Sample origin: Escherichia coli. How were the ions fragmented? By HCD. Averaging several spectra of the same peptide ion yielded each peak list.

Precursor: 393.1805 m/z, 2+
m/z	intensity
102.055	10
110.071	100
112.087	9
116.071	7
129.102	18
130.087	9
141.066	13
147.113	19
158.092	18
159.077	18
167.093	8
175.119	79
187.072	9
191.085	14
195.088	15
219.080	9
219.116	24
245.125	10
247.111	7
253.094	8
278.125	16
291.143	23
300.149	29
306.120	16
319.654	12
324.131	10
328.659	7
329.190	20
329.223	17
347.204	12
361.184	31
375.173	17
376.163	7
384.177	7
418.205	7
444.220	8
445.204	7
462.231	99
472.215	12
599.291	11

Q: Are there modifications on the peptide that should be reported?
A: No modifications to list.

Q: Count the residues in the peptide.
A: A total of 7 residues.

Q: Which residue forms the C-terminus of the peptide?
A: R, arginine.

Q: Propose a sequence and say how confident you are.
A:
- EGHTGER (95%)

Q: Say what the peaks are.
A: 102.06 = a1, 110.07 = imm H, 112.09 = imm R-NH3, 158.09 = y1-NH3, 159.08 = a2, 167.09 = internal-GH-CO, 175.12 = y1, 187.07 = b2, 195.09 = internal-GH, 291.14 = y5-H2O^2, 300.15 = y5^2, 319.65 = y6-H2O^2, 324.13 = b3, 328.66 = y6^2, 361.18 = y3, 384.18 = precursor-H2O^2, 444.22 = y4-H2O, 445.20 = y4-NH3, 462.23 = y4, 599.29 = y5

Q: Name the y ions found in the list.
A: y1, y3, y4, y5 and y6.

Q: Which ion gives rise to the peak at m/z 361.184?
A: What appears at m/z 361.184 is y3, namely the last 3 residues (GER), charge 1+.

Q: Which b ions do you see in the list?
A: b2 and b3.

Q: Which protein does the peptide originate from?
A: 4-hydroxy-tetrahydrodipicolinate reductase (dapB, P04036), residues 195 to 201.